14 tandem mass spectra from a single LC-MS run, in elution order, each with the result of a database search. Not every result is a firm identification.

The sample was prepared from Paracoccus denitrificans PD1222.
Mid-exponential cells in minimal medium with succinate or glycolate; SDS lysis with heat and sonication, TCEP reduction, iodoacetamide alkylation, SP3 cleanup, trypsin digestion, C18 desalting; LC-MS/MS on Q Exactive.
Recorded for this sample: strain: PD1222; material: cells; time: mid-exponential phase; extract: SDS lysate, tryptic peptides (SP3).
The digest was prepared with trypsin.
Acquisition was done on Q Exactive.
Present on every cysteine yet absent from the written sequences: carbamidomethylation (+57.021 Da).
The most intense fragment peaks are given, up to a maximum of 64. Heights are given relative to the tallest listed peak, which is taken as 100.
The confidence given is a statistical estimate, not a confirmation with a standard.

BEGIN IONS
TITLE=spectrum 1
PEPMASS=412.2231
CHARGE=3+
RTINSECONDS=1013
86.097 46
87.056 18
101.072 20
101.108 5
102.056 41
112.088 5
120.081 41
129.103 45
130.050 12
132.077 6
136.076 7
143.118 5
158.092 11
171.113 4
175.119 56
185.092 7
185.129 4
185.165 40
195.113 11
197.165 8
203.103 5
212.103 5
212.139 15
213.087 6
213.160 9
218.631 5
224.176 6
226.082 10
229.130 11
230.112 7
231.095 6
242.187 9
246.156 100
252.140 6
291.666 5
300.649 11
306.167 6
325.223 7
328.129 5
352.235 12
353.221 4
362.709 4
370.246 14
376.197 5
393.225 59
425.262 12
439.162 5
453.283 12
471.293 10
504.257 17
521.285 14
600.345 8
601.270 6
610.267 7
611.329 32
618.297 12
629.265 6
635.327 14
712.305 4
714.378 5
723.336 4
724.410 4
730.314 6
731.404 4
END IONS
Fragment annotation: y1+ +R at 175.119 | y2+ +A at 246.156 | y3+ +F at 393.225 | y4+ +Q at 521.285 | y5+ +N at 635.327 | b2+ +KI at 242.187 | b3+ +Q at 370.246 | b4+ +T at 471.293 | b6+ +EN at 714.378 | y1-NH3+ at 158.092 | y2-NH3+ at 229.130 | y3-NH3+ at 376.197 | y4-NH3+ at 504.257 | y5-NH3+ at 618.297 | b2-H2O+ at 224.176 | b3-H2O+ at 352.235 | b3-NH3+ at 353.221 | b4-H2O+ at 453.283 | b5-H2O++ at 291.666 | a1+ at 101.108 | internal QT-H2O at 212.103 | internal QT at 230.112 | immonium L/I at 86.097 | immonium N at 87.056 | immonium Q at 101.072 | immonium E at 102.056 | immonium R-NH3 at 112.088 | immonium F at 120.081
Proposed sequence: KIQTENQFAR - 0.99
Molecular formula: C53H87N17O17
Monoisotopic mass: 1233.6466 Da
Precursor error: +0.7 ppm
Share of listed intensity explained: 62%
Bonds covered: 8 of 9
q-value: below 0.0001

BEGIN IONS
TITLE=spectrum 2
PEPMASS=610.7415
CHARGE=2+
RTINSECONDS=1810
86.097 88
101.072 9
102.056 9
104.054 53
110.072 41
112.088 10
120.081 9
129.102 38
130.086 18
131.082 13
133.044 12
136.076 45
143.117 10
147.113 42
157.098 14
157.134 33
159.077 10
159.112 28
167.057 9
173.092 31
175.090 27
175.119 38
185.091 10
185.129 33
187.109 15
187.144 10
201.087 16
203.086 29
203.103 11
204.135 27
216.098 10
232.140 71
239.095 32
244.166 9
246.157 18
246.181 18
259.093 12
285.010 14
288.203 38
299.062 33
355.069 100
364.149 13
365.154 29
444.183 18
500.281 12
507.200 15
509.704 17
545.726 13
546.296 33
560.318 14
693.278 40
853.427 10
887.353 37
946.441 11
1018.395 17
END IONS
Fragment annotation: y1+ +R at 175.119 | y2+ +G at 232.140 | y4+ +CD at 507.200 | y5+ +W at 693.278 | y7+ +GH at 887.353 | y7++ at 444.183 | y8+ +M at 1018.395 | y8++ at 509.704 | b2+ +MA at 203.086 | a2+ at 175.090 | immonium M at 104.054 | immonium H at 110.072 | immonium R-NH3 at 112.088 | immonium C(cam) at 133.044
Proposed sequence: MAMGHWCDGR - 0.99
Molecular formula: C49H73N17O14S3
Monoisotopic mass: 1219.4685 Da
Precursor error: -0.0 ppm
Share of listed intensity explained: 31%
Bonds covered: 6 of 9
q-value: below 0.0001

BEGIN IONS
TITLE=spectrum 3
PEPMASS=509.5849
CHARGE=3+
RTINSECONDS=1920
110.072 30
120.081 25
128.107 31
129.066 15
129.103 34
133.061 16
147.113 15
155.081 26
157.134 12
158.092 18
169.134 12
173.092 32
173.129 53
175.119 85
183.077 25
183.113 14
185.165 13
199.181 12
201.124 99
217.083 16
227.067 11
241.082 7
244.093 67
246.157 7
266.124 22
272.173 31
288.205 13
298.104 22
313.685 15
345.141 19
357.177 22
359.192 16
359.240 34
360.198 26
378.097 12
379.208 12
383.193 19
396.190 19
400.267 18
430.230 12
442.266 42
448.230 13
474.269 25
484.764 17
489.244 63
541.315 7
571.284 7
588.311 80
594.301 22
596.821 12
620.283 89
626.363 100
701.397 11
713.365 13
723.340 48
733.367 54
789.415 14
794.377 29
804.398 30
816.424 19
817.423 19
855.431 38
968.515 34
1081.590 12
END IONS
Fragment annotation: y1+ +R at 175.119 | y2+ +A at 246.157 | y3+ +N at 360.198 | y4+ +E at 489.244 | y5+ +M at 620.283 | y6+ +L at 733.367 | y7+ +A at 804.398 | b2+ +HQ at 266.124 | b3+ +L at 379.208 | b5+ +SQ at 594.301 | b6+ +E at 723.340 | b7+ +A at 794.377 | y1-NH3+ at 158.092 | b4-H2O+ at 448.230 | internal SQE at 345.141 | immonium H at 110.072
Proposed sequence: HQLSQEALMENAR - 0.99
Molecular formula: C62H103N21O22S
Monoisotopic mass: 1525.7307 Da
Precursor error: +1.4 ppm
Share of listed intensity explained: 32%
Bonds covered: 10 of 12
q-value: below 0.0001
Apparently also in the isolation window: EADINDALR, charge 2, m/z 508.75; its peaks: y2+ at 288.205 | y3+ at 359.240 | y4+ at 474.269 | y5+ at 588.311 | y6+ at 701.397 | y7+ at 816.424

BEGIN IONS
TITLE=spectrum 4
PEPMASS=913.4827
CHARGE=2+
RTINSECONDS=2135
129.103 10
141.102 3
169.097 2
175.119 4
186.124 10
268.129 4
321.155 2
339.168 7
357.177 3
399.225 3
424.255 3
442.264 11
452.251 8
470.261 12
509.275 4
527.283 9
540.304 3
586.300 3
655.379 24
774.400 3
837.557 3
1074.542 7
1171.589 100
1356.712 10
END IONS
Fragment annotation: y1+ +R at 175.119 | y10+ at 1074.542 | y11+ +P at 1171.589 | y11++ at 586.300 | y13+ +GK at 1356.712 | b2+ +AP at 169.097 | b4+ +ST at 357.177 | b5+ +L at 470.261 | b6+ +G at 527.283 | b7+ +K at 655.379 | b4-H2O+ at 339.168 | b5-H2O+ at 452.251 | b6-H2O+ at 509.275 | a2+ at 141.102 | a5+ at 442.264 | internal GK at 186.124 | internal PSTL at 399.225
Proposed sequence: APSTLGKPPMSAAQVSQR - 0.90
Molecular formula: C77H132N24O25S
Monoisotopic mass: 1824.9516 Da
Precursor error: -0.4 ppm
Share of listed intensity explained: 89%
Bonds covered: 7 of 17
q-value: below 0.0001

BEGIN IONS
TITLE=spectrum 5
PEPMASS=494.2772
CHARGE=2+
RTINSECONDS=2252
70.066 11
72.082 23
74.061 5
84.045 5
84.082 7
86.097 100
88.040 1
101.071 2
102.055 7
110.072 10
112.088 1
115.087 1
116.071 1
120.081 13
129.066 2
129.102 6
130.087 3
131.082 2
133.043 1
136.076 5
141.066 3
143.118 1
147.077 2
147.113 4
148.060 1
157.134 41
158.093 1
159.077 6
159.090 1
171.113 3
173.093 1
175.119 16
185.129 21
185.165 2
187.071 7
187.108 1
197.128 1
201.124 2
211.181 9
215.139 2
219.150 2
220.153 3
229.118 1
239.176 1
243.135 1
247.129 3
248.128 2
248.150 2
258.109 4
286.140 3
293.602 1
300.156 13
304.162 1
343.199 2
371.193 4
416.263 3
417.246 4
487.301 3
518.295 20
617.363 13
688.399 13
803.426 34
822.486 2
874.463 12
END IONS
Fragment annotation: y1+ +R at 175.119 | y2+ +E at 304.162 | y3+ +L at 417.246 | y4+ +T at 518.295 | y5+ +V at 617.363 | y6+ +A at 688.399 | y7+ +D at 803.426 | y8+ +A at 874.463 | b2+ +LA at 185.129 | b3+ +D at 300.156 | b4+ +A at 371.193 | y1-NH3+ at 158.093 | a2+ at 157.134 | a4+ at 343.199 | internal AV-CO at 143.118 | internal AD-CO at 159.077 | internal AV at 171.113 | internal AD at 187.071 | internal TL-H2O at 197.128 | internal VT at 201.124 | internal TL at 215.139 | internal LE at 243.135 | internal ADA at 258.109 | internal DAV at 286.140 | immonium V at 72.082 | immonium T at 74.061 | immonium E-H2O at 84.045 | immonium L/I at 86.097 | immonium D at 88.040 | immonium E at 102.055 | immonium R-NH3 at 112.088
Proposed sequence: LADAVTLER - 0.99
Molecular formula: C42H74N12O15
Monoisotopic mass: 986.5397 Da
Precursor error: +0.2 ppm
Share of listed intensity explained: 76%
Bonds covered: 8 of 8
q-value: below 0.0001

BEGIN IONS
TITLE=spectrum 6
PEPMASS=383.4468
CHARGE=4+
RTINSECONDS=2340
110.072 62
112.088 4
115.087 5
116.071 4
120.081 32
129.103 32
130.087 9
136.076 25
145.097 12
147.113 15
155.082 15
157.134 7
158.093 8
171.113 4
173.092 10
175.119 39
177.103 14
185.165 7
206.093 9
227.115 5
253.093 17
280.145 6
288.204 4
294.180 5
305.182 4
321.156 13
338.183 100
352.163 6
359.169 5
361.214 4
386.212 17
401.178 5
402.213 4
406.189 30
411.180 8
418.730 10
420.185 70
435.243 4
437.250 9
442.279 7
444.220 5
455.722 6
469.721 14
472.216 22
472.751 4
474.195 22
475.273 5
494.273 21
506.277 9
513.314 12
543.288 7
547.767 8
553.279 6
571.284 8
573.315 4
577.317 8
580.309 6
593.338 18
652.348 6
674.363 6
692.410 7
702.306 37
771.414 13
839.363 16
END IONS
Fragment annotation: y1+ +R at 175.119 | y2+ +Y at 338.183 | y3+ +V at 437.250 | y4+ +G at 494.273 | y5+ +V at 593.338 | y6+ +V at 692.410 | y8++ +DH at 472.751 | b3+ +SRD at 359.169 | b4+ +D at 474.195 | b6+ +LD at 702.306 | b7+ +H at 839.363 | b7++ at 420.185 | b8++ +V at 469.721 | b10++ +VG at 547.767 | y1-NH3+ at 158.093 | y2-NH3+ at 321.156 | b2-NH3+ at 227.115 | b7-H2O++ at 411.180 | internal DH at 253.093 | internal DHV at 352.163 | immonium H at 110.072 | immonium R-NH3 at 112.088 | immonium Y at 136.076
Proposed sequence: SRDDLDHVVGVYR - 0.99
Molecular formula: C65H103N21O22
Monoisotopic mass: 1529.7587 Da
Precursor error: -0.4 ppm
Share of listed intensity explained: 56%
Bonds covered: 10 of 12
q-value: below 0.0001

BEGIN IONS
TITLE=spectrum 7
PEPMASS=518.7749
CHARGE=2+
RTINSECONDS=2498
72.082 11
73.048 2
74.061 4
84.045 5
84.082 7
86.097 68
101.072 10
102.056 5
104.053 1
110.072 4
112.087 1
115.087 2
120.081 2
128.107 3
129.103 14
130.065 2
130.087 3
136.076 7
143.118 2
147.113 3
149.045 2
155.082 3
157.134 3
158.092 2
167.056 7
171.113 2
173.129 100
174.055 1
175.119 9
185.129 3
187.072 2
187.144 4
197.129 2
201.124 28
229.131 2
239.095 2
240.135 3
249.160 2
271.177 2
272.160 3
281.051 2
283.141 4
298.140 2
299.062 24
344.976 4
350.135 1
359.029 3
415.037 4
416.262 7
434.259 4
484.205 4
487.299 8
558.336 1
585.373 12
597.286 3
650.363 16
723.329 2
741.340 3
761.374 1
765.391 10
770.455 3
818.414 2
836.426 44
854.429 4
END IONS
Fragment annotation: y1+ +R at 175.119 | y4+ +GAL at 416.262 | y5+ +A at 487.299 | y6+ +Y at 650.363 | y7+ +D at 765.391 | y8+ +A at 836.426 | b2+ +TV at 201.124 | b3+ +A at 272.160 | y1-NH3+ at 158.092 | y2-NH3+ at 271.177 | y8-H2O+ at 818.414 | a1+ at 74.061 | a2+ at 173.129 | internal VA-CO at 143.118 | internal AL-CO at 157.134 | internal VA at 171.113 | internal AL at 185.129 | internal AD at 187.072 | internal ADY at 350.135 | immonium V at 72.082 | immonium L/I at 86.097 | immonium R-NH3 at 112.087 | immonium Y at 136.076
Proposed sequence: TVADYAGALR - 0.99
Molecular formula: C45H73N13O15
Monoisotopic mass: 1035.5349 Da
Precursor error: +0.3 ppm
Share of listed intensity explained: 66%
Bonds covered: 6 of 9
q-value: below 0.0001

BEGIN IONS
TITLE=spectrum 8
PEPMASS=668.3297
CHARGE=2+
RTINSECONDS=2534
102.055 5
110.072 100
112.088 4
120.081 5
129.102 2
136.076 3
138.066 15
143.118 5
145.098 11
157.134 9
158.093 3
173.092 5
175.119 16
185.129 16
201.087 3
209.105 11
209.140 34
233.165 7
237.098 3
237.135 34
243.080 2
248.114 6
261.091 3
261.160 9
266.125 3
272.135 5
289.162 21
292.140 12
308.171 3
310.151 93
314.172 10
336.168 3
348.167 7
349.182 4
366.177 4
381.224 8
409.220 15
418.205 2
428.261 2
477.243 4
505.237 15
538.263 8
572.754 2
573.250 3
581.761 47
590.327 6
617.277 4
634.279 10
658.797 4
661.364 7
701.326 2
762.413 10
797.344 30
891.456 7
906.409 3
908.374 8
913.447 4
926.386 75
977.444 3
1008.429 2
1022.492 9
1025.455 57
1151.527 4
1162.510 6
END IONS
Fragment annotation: y1+ +R at 175.119 | y3+ +SS at 349.182 | y4+ +Q at 477.243 | y5+ +L at 590.327 | y6+ +A at 661.364 | y7+ +T at 762.413 | y8+ +E at 891.456 | y9+ +M at 1022.492 | b2+ +LA at 185.129 | b3+ +E at 314.172 | y1-NH3+ at 158.093 | a2+ at 157.134 | immonium E at 102.055 | immonium R-NH3 at 112.088
Proposed sequence: LAEMETALQSSR - 0.90
Molecular formula: C54H94N16O21S
Monoisotopic mass: 1334.6500 Da
Precursor error: -3.9 ppm
Share of listed intensity explained: 13%
Bonds covered: 9 of 11
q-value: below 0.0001

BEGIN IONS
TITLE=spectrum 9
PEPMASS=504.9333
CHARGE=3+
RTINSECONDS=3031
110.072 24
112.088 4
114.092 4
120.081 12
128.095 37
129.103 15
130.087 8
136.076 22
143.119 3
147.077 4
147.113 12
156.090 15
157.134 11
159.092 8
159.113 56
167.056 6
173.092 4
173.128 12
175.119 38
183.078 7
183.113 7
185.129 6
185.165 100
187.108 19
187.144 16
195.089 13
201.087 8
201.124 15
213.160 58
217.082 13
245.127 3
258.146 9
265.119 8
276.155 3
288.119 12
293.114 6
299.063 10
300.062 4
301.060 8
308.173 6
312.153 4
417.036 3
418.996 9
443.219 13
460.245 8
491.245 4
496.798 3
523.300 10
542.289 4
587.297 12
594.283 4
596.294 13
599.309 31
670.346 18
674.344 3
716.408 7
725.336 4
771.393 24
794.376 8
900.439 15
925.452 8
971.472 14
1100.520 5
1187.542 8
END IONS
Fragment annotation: y1+ +R at 175.119 | y3+ +MH at 443.219 | y4+ +V at 542.289 | y5+ +G at 599.309 | y6+ +A at 670.346 | y7+ +T at 771.393 | y8+ +E at 900.439 | y9+ +A at 971.472 | y10+ +E at 1100.520 | y11+ +S at 1187.542 | y11++ at 594.283 | b2+ +LV at 213.160 | a2+ at 185.165 | internal TA at 173.092 | internal IS-CO at 173.128 | internal EA-H2O at 183.078 | internal IS-H2O at 183.113 | internal EA at 201.087 | internal IS at 201.124 | internal SE at 217.082 | internal SEA at 288.119 | immonium H at 110.072 | immonium R-NH3 at 112.088
Proposed sequence: LVISEAETAGVMHR - 0.99
Molecular formula: C64H109N19O21S
Monoisotopic mass: 1511.7766 Da
Precursor error: +1.0 ppm
Share of listed intensity explained: 51%
Bonds covered: 11 of 13
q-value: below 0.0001

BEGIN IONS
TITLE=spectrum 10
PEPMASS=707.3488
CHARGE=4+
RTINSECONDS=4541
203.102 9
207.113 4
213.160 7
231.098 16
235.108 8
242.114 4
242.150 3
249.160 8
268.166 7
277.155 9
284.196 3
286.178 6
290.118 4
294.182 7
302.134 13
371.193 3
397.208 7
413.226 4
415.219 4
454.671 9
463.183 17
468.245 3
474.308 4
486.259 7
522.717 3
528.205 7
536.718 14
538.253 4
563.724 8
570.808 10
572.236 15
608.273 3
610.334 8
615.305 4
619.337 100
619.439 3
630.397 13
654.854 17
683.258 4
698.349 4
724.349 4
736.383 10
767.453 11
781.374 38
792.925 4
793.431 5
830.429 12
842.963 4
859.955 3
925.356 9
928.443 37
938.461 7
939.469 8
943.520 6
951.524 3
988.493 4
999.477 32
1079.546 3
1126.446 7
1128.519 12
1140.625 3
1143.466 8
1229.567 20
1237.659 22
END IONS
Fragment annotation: y4+ at 474.308 | y6+ +GV at 630.397 | y7+ +H at 767.453 | y12+ at 1140.625 | y12++ at 570.808 | y13+ +P at 1237.659 | y13++ at 619.337 | y13+++ at 413.226 | y14++ +A at 654.854 | y15++ +Y at 736.383 | y16++ +L at 792.925 | y19++ +FAV at 951.524 | b6+ at 683.258 | b8+ +NQ at 925.356 | b8++ at 463.183 | b9++ +F at 536.718 | b10+ +A at 1143.466 | b10++ at 572.236 | y13-H2O++ at 610.334 | b8-NH3++ at 454.671 | b9-NH3++ at 528.205 | b10-NH3+ at 1126.446 | b10-NH3++ at 563.724 | internal YA-CO at 207.113 | internal VL at 213.160 | internal YA at 235.108 | internal PGS at 242.114 | internal LY-CO at 249.160 | internal LY at 277.155 | internal AVL at 284.196 | y16++ 13C at 793.431
Proposed sequence: QHDCAANQFAVLYAPGSGTAHGVLSVR - 0.90
Molecular formula: C122H188N38O38S
Monoisotopic mass: 2825.3667 Da
Precursor error: -0.2 ppm
Share of listed intensity explained: 54%
Bonds covered: 12 of 26
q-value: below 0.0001
Apparently also in the isolation window: ALTEAFGSVDEFK, charge 2, m/z 707.35; its peaks: b3+ at 286.178 | y2+ at 294.182 | b4+ at 415.219 | b5+ at 486.259 | y4+ at 538.253 | y6+ at 724.349 | y7+ at 781.374 | y8+ at 928.443 | y9+ at 999.477 | y10+ at 1128.519 | y11+ at 1229.567

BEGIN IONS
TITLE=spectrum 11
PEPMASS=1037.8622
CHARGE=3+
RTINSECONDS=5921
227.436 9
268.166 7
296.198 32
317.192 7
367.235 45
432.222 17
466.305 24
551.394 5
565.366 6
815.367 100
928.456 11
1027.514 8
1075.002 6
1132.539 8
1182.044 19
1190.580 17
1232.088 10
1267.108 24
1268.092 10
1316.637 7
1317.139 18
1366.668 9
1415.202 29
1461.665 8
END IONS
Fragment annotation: y3+ +AAR at 317.192 | y4+ +D at 432.222 | y8+ at 815.367 | y9+ +I at 928.456 | y10+ +V at 1027.514 | y11+ +Y at 1190.580 | y20++ at 1075.002 | y22++ +VD at 1182.044 | y24++ +AV at 1267.108 | y25++ +V at 1316.637 | internal GIP at 268.166 | internal PVV at 296.198 | internal GIPV at 367.235 | internal PVVAV at 466.305 | internal PVVAVV at 565.366 | y25++ 13C at 1317.139
Proposed sequence: LGIPVVAVVDTNCSPKGVDYVIPGNDDAAR - 0.90
Molecular formula: C135H219N37O45S
Monoisotopic mass: 3110.5706 Da
Precursor error: -1.9 ppm
Share of listed intensity explained: 80%
Bonds covered: 10 of 29
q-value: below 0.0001

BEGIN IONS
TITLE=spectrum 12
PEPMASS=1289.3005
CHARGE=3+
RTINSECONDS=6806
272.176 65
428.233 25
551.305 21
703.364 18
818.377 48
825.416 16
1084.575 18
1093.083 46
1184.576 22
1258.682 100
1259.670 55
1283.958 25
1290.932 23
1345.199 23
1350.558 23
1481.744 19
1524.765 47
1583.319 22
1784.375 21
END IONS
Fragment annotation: y2+ +PR at 272.176 | y8++ at 551.305 | y18++ at 1093.083 | y21++ +FLA at 1258.682 | y27++ at 1524.765 | b3+ +WLQ at 428.233 | b5+ +QF at 703.364 | b6+ +D at 818.377 | b12+ at 1350.558 | y8-NH3+ at 1084.575
Proposed sequence: WLQQFDSSGEGDFLAPILVNASPYERPEQYRPR - 0.60

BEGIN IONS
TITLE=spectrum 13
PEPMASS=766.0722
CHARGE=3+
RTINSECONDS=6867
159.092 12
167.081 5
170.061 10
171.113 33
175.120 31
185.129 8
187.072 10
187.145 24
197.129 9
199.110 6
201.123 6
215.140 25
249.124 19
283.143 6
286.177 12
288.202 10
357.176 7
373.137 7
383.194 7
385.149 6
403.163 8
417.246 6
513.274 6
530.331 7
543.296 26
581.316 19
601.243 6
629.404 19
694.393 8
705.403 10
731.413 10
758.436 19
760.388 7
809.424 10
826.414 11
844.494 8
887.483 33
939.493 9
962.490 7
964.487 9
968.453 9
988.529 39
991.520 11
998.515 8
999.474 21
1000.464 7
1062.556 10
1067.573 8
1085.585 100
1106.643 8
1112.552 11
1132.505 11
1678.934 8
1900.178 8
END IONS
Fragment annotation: y1+ +R at 175.120 | y2+ +I at 288.202 | y3+ +E at 417.246 | y4+ +I at 530.331 | y5+ +V at 629.404 | y6+ +E at 758.436 | y7+ +E at 887.483 | y8+ +T at 988.529 | y9+ +P at 1085.585 | y9++ at 543.296 | b2+ +GI at 171.113 | b9+ at 999.474 | b10+ +L at 1112.552 | y9-H2O+ at 1067.573 | precursor-NH3+++ at 760.388 | internal VP at 197.129 | internal PT at 199.110 | internal DQI at 357.176 | internal EDQ at 373.137
Proposed sequence: GIEDQIDEVLVPTEEVIEIR - 0.75; or GLEEQIDDVLVPTEEVIEIR - 0.15
More than one peptide fits the precursor and some of the fragments.

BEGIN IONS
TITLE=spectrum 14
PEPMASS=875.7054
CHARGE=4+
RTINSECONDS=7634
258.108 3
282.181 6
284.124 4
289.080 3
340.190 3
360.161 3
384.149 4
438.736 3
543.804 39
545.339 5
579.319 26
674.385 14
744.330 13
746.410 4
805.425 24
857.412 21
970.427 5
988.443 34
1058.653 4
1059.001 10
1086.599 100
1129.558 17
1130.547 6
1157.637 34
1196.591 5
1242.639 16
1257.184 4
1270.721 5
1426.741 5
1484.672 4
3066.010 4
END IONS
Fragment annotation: y4+ at 545.339 | y5+ +E at 674.385 | y6+ +M at 805.425 | y7++ +A at 438.736 | y9+ +PI at 1086.599 | y9++ at 543.804 | y10+ +A at 1157.637 | y10++ at 579.319 | y11+ +I at 1270.721 | y30+++ at 1129.558 | b3+ +LPE at 340.190 | b8+ at 857.412 | b9+ +M at 988.443 | b14+ at 1484.672 | b19++ at 1059.001 | b9-H2O+ at 970.427 | internal IAP at 282.181 | internal PEG at 284.124 | internal EMV at 360.161 | internal PGDN at 384.149
Proposed sequence: LPEGTEMVMPGDNLKFEVELIAPIAMEEKLR - 0.90
Molecular formula: C155H255N37O48S3
Monoisotopic mass: 3498.7812 Da
Precursor error: +3.2 ppm
Share of listed intensity explained: 84%
Bonds covered: 13 of 30
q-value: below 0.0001